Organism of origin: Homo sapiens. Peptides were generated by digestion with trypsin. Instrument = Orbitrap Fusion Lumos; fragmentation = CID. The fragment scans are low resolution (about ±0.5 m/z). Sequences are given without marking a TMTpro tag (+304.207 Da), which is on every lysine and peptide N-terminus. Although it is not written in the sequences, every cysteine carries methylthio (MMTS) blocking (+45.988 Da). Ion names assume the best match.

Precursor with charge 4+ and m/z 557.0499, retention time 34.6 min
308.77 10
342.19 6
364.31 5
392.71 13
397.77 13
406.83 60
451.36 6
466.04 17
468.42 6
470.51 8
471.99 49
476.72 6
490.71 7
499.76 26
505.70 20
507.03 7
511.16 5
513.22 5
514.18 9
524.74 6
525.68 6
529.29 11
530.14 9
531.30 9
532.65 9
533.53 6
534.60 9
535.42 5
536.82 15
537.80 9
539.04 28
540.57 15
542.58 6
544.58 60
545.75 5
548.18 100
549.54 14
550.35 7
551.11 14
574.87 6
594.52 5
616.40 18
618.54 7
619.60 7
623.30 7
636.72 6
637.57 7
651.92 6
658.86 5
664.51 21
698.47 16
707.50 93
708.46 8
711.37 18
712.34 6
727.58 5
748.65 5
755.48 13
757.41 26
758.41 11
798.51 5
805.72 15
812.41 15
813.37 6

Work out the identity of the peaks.
y7	711.37
y14++	658.86
y15++ +P	707.50
y15+++	471.99
b2 +SH	529.29
b3 +S	616.40
b3++	308.77
b5 +PV	812.41
b5++	406.83
y3-NH3	342.19
a1	364.31
y7 13C	712.34
b5 13C	813.37

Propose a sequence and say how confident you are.
1. SHSPVPAAAPAHSPSPASPR: 98%

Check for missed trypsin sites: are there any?
It has none.